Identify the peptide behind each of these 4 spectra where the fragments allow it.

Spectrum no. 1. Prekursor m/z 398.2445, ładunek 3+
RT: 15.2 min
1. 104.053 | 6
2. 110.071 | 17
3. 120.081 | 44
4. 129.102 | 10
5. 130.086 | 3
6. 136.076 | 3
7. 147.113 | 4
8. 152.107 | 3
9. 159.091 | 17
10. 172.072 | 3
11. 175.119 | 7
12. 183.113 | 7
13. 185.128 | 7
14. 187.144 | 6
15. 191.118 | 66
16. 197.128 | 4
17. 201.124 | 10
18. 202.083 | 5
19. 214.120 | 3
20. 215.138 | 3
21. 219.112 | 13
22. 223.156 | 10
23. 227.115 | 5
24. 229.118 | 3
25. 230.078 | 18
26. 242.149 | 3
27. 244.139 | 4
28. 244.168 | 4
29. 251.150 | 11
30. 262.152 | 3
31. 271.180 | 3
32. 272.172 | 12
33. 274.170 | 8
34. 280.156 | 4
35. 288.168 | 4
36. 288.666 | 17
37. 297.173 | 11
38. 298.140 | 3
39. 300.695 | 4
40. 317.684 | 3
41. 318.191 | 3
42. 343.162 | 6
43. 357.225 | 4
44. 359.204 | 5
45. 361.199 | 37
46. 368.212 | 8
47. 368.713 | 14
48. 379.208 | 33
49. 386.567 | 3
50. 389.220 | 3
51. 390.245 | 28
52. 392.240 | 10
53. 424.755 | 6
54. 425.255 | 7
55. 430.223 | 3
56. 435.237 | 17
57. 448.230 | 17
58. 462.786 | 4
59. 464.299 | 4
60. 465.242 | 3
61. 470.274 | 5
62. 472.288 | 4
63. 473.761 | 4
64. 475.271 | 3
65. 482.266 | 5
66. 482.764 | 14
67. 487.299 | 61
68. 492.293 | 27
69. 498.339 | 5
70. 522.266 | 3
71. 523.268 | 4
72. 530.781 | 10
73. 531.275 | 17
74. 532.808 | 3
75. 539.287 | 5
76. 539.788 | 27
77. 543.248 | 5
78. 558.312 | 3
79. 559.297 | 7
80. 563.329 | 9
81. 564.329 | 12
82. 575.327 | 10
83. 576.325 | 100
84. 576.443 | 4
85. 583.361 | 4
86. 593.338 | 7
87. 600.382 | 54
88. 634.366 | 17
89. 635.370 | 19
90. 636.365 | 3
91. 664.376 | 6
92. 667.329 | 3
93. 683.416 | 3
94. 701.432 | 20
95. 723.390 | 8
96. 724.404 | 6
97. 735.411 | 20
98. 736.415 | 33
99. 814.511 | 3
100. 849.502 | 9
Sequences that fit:
#1 HIQLTLSRPK 99%
Matched intensity: 35%
Annotated peaks: {"imm(H)": 110.071, "y1-18": 129.102, "y1-17": 130.086, "y1": 147.113, "internal-LS-18": 183.113, "internal-LT-28": 187.144, "internal-LT-18": 197.128, "internal-LS": 201.124, "internal-LT": 215.138, "a2": 223.156, "internal-IQ": 242.149, "internal-SR": 244.139, "y2": 244.168, "b2": 251.150, "b5-18^2": 288.168, "b5^2": 297.173, "y5^2": 300.695, "internal-LSR": 357.225, "b3-18": 361.199, "b3": 379.208, "p-18^3": 392.240, "y8-18^2": 462.786, "a4": 464.299, "y4-17": 470.274, "b4-17": 475.271, "y4": 487.299, "b4": 492.293, "b5-18": 575.327, "y5-17": 583.361, "b5": 593.338, "y5": 600.382, "y6-18": 683.416, "y6": 701.432, "y7": 814.511}

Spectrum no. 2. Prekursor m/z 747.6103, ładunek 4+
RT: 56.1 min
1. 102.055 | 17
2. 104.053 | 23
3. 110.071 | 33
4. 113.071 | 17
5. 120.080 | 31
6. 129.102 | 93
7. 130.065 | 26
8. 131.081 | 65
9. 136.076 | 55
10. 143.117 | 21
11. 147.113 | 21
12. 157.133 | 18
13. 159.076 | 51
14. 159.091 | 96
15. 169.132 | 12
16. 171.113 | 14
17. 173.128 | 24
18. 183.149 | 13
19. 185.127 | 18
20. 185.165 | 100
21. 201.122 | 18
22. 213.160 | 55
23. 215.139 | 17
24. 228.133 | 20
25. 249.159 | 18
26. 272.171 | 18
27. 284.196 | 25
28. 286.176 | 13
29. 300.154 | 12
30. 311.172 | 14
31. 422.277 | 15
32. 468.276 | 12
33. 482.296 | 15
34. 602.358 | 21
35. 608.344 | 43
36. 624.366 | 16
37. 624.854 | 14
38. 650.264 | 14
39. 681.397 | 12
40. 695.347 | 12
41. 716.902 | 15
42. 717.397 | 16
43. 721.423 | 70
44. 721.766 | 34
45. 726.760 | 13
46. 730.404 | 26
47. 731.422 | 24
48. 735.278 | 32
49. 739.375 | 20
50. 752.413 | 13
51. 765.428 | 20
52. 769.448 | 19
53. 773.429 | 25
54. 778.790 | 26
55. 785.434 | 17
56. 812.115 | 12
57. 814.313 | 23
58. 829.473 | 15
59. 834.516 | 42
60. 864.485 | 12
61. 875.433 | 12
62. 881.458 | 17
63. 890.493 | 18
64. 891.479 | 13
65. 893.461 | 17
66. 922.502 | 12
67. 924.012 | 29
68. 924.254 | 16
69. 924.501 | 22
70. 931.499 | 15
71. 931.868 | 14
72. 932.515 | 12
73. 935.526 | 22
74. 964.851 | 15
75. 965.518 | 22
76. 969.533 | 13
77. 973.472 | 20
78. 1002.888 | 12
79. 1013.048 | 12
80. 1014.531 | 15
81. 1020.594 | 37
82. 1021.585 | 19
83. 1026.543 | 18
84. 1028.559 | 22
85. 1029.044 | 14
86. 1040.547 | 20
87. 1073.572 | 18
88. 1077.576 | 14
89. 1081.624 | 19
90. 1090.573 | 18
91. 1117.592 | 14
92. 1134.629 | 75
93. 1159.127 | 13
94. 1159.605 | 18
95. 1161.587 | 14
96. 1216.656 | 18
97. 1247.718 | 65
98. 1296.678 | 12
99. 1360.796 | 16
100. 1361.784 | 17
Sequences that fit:
#1 ASDGDTHLGGDDWDNAIINWIIGEFKK 99%
Matched intensity: 42%
Annotated peaks: {"imm(E)": 102.055, "imm(H)": 110.071, "imm(F)": 120.080, "y1-18": 129.102, "a2": 131.081, "y1": 147.113, "b2": 159.076, "imm(W)": 159.091, "internal-LGG": 228.133, "internal-IIG": 284.196, "internal-IGE": 300.154, "y3": 422.277, "y5": 608.344, "y10^2": 624.366, "y6": 721.423, "b14^2": 721.766, "y13^2": 773.429, "b15^2": 778.790, "b16^2": 814.313, "y7": 834.516, "y15^2": 924.012, "y8": 1020.594, "y9-17": 1117.592, "y9": 1134.629, "y10": 1247.718, "y11": 1360.796}

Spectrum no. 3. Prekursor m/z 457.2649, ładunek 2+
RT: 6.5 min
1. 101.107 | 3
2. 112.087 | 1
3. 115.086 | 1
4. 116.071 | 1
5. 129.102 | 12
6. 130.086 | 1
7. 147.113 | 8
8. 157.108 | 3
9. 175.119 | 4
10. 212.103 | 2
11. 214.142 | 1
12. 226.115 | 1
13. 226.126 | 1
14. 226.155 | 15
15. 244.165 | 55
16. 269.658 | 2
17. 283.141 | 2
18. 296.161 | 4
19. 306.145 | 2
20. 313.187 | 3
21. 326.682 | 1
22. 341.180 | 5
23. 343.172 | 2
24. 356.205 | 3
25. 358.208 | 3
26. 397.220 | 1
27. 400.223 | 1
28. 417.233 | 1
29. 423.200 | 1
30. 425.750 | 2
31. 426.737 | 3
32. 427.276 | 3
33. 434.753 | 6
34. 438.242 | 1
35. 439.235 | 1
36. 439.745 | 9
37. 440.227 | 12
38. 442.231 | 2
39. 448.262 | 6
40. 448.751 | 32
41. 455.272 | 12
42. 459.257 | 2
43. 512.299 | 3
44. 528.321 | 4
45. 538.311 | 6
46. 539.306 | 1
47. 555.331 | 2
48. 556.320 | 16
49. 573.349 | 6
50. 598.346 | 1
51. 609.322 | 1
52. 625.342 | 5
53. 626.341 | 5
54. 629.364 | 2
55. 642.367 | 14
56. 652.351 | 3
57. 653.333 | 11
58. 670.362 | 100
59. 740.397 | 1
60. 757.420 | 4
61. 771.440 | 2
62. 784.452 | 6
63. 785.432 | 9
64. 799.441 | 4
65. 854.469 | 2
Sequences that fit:
#1 RQAVTNPK 99%
Matched intensity: 75%
Annotated peaks: {"imm(K)": 101.107, "imm(R-17)": 112.087, "y1-18": 129.102, "y1-17": 130.086, "y1": 147.113, "internal-NP": 212.103, "y2-18": 226.155, "y2": 244.165, "b5-18^2": 269.658, "b6-18^2": 326.682, "y3-17": 341.180, "b3": 356.205, "y3": 358.208, "a4": 427.276, "b4-17": 438.242, "y4-17": 442.231, "p-18^2": 448.262, "p-17^2": 448.751, "b4": 455.272, "y4": 459.257, "a5": 528.321, "b5-18": 538.311, "b5": 556.320, "y6": 629.364, "a6": 642.367, "b6-18": 652.351, "b6-17": 653.333, "b6": 670.362, "y7-17": 740.397, "y7": 757.420}

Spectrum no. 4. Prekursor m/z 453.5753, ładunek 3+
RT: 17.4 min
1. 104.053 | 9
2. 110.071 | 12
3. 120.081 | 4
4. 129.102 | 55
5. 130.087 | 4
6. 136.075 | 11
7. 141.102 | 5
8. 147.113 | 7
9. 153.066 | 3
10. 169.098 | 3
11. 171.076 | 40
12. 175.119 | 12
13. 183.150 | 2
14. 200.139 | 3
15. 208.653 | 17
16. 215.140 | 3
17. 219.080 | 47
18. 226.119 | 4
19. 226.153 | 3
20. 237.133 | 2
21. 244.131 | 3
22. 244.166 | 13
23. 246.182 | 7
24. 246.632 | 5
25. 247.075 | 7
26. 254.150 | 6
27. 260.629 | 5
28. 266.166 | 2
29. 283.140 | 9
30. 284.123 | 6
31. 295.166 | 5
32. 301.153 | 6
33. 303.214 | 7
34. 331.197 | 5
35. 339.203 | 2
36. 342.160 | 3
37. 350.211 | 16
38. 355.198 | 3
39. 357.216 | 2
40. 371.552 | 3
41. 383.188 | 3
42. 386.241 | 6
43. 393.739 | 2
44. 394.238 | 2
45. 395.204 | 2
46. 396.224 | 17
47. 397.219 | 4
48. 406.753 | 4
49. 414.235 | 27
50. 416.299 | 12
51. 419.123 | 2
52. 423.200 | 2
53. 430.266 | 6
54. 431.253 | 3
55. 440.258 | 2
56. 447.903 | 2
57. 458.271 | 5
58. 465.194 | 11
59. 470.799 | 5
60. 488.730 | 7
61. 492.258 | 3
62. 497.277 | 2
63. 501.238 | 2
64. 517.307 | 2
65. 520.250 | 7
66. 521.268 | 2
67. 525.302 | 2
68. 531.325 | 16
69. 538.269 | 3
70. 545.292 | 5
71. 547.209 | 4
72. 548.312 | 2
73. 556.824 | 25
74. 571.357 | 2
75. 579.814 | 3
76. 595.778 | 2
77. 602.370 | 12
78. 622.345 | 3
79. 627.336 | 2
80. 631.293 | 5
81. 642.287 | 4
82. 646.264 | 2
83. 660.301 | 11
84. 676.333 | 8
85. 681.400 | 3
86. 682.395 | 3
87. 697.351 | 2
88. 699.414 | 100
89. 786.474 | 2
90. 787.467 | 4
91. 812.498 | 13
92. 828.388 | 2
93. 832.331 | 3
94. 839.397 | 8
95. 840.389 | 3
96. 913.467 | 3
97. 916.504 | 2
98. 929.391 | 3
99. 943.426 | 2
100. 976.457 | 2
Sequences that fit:
#1 DMGDKLPADLKR 50%
#2 DMGDKIPADLKR 50%
Annotated peaks, taking the likeliest candidate: {"imm(M)": 104.053, "internal-PA-28": 141.102, "internal-PA": 169.098, "y1": 175.119, "y3-17^2": 200.139, "y3^2": 208.653, "a2": 219.080, "internal-DK": 244.131, "b2": 247.075, "y4^2": 266.166, "internal-PAD": 284.123, "internal-GDK": 301.153, "y2": 303.214, "y6^2": 350.211, "internal-DKL": 357.216, "y10^3": 371.552, "y7^2": 406.753, "internal-GDKL": 414.235, "y3": 416.299, "b4": 419.123, "p-17^3": 447.903, "y8^2": 470.799, "internal-PADLK": 525.302, "y4": 531.325, "y10-17^2": 548.312, "y10^2": 556.824, "y11^2": 622.345, "b6-18": 642.287, "b6": 660.301, "y6-18": 681.400, "y6": 699.414, "y7": 812.498, "b8": 828.388, "b9": 943.426}

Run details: Sample from Akkermansia muciniphila ATCC BAA-835. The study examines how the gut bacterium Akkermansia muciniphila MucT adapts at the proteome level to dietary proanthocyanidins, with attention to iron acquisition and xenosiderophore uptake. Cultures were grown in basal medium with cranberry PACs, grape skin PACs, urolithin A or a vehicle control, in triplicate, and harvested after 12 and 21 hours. Recorded for this sample: strain: MucT (ATCC BAA-835); material: cells; medium: basal medium; treatment: vehicle control; time: 21 h. The proteins underwent trypsin digestion. How were the spectra acquired? On Orbitrap Exploris 480, using HCD.